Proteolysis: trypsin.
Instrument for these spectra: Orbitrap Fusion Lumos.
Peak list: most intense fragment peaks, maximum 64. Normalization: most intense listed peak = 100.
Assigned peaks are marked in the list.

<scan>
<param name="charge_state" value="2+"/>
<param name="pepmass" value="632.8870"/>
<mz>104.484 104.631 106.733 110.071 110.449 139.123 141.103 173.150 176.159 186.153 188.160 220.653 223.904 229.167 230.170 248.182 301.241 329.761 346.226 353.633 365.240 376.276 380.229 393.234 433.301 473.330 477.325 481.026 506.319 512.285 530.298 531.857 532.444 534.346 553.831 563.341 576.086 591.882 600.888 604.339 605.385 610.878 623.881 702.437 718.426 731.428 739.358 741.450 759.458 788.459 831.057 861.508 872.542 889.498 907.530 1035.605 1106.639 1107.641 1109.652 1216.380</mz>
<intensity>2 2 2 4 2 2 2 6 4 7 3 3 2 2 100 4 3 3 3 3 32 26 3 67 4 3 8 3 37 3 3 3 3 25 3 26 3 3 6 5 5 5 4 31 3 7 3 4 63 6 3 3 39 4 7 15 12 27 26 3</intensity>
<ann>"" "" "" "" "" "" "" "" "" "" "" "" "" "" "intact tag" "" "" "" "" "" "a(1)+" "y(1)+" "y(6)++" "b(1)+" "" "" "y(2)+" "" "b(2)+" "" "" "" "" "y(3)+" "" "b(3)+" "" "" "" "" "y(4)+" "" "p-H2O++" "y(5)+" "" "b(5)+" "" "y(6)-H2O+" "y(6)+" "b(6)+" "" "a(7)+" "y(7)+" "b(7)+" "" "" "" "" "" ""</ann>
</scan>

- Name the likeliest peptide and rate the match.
  (tmt)-YLGPAGTK(tmt)
Confidence in the match: 99%

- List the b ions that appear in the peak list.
  b1, b2, b3, b5, b6 and b7.

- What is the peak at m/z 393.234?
  The peak at m/z 393.234 is b(1)+: the first residue (Y), charge 1+.

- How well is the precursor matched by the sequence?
  Theory gives m/z 632.8869; the error is then +0.1 ppm.